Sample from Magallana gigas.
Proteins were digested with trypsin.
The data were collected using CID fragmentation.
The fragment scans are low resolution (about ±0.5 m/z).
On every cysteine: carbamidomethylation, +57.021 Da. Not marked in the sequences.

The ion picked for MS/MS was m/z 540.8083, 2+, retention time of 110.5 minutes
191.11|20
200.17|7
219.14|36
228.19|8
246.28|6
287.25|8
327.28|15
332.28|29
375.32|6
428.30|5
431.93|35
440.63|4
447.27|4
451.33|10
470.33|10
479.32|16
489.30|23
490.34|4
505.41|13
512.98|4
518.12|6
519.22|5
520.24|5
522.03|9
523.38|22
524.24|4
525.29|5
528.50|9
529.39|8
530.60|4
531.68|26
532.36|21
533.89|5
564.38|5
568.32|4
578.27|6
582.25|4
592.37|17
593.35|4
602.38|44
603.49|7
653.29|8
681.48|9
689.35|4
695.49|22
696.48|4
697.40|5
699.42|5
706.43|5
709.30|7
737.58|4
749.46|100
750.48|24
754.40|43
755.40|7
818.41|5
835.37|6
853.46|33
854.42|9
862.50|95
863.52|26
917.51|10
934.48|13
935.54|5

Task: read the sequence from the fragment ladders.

The uncharged mass of the precursor at m/z 540.8083 (2+) is 1079.602 Da.

The y ions, taken from the C-terminus, build up from water plus a proton (19.018):
y2 246.28: +227.26 = possibly A + R, or K/Q + V, or L/I + N
y4 489.30: +243.02 = possibly D + K/Q, or E + N, or G + W, or R + S
y5 602.38: +113.08 = L/I
y6 749.46: +147.08 = F
y7 862.50: +113.04 = L/I
Going from the last y ion to the whole peptide (MH+): 218.11 = possibly A + F, or A + M(+15.99), or M + S

b ladder, read from the N-terminal end, beginning with a proton (1.007):
b2 219.14: +218.13 = possibly A + F, or A + M(+15.99), or M + S
b3 332.28: +113.14 = L/I
b4 479.32: +147.04 = F
b5 592.37: +113.05 = L/I
b6 706.43: +114.06 = N
b7 835.37: +128.94 = E
b8 934.48: +99.11 = V
Beyond the last b ion, up to the whole peptide (MH+, less water): 128.12 = K/Q

That gives [gap 218.13]LFLNEV(K/Q); these steps do not settle the rest. Each L may be isoleucine.

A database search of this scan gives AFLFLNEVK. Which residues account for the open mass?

The gap of 218.13 is AF, calculated 218.106.
Total: 1079.602 Da calculated, 1079.602 Da from the precursor.

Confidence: 99%
Identified fragments:
191.11 a2
219.14 b2
228.19 y2-H2O
246.28 y2
332.28 b3
431.93 y7 2+
451.33 a4
479.32 b4
489.30 y4
490.34 y4 isotope
505.41 y8 2+
531.68 precursor-H2O 2+
564.38 a5
592.37 b5
593.35 b5 isotope
602.38 y5
603.49 y5 isotope
689.35 b6-NH3
706.43 b6
749.46 y6
750.48 y6 isotope
818.41 b7-NH3
835.37 b7
862.50 y7
863.52 y7 isotope
917.51 b8-NH3
934.48 b8
935.54 b8 isotope